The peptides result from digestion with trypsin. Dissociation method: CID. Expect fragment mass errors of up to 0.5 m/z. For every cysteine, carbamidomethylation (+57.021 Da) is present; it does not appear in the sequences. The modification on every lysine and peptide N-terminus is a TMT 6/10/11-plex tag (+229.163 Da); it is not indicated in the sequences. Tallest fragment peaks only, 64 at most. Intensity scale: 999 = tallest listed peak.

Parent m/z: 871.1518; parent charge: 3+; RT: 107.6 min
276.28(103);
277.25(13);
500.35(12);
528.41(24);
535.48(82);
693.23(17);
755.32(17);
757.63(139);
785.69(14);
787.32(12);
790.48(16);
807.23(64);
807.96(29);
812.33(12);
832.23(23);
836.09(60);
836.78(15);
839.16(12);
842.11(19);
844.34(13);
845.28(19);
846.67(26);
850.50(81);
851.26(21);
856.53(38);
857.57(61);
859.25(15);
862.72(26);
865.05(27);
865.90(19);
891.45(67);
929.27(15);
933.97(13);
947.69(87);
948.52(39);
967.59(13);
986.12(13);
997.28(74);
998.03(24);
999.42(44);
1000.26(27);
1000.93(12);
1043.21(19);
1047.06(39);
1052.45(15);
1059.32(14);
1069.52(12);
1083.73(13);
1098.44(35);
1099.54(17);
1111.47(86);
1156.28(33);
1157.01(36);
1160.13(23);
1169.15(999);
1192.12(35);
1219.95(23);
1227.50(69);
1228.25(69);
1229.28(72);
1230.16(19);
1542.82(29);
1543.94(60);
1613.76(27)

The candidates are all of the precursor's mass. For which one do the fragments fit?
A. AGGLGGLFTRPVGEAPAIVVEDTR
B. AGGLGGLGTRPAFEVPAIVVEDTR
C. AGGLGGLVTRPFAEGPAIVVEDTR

Best fit: B

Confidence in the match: 99%
Ions assigned:
| m/z | ion |
|---|---|
| 276.28 | y2 |
| 999.42 | y9 |
| 1098.44 | y10 |
| 1227.50 | y11 |
| 1542.82 | y14 |
| 1156.28 | y23 2+ |
| 528.41 | b4 |
| 535.48 | b10 2+ |
| 757.63 | b14 2+ |
| 947.69 | b18 2+ |
| 997.28 | b19 2+ |
| 1111.47 | b21 2+ |
| 865.05 | precursor-H2O 3+ |
| 1000.26 | y9 iso1 |
| 1099.54 | y10 iso1 |